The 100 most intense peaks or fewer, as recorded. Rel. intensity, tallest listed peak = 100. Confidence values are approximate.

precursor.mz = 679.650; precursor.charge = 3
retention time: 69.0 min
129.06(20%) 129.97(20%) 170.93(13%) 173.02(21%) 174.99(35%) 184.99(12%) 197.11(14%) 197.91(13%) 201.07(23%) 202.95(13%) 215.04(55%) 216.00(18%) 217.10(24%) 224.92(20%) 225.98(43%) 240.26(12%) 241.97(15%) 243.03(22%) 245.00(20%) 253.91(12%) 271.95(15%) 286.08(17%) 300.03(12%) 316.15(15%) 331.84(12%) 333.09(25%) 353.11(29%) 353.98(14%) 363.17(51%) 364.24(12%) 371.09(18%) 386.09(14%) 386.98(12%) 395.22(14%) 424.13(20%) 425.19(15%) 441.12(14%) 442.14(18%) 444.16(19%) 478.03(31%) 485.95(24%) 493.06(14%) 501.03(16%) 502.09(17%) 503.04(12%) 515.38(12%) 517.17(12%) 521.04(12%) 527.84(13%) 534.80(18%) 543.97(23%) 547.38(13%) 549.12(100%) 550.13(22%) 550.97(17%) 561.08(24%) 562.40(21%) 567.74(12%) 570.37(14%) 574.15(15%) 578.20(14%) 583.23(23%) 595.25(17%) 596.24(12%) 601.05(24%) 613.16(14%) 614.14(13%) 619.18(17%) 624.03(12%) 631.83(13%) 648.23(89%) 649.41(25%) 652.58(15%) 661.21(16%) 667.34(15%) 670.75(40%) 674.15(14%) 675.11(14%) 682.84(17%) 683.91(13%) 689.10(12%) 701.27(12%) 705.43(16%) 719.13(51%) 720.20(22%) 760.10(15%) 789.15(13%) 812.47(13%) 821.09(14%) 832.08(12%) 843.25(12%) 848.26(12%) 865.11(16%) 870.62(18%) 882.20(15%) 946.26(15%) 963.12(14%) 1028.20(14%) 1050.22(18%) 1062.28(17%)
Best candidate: no reliable match
Precursor neutral mass: 2035.928 Da

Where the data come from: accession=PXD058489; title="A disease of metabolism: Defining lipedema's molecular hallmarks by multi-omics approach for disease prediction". Species: Homo sapiens. Experimental condition: run type: fraction series; material: subcutaneous adipose tissue; fraction: gel slice 1. The protease used was trypsin. Measurements were performed with Orbitrap Fusion Lumos as the instrument. Fragments were measured at unit resolution, so match them within 0.5 m/z.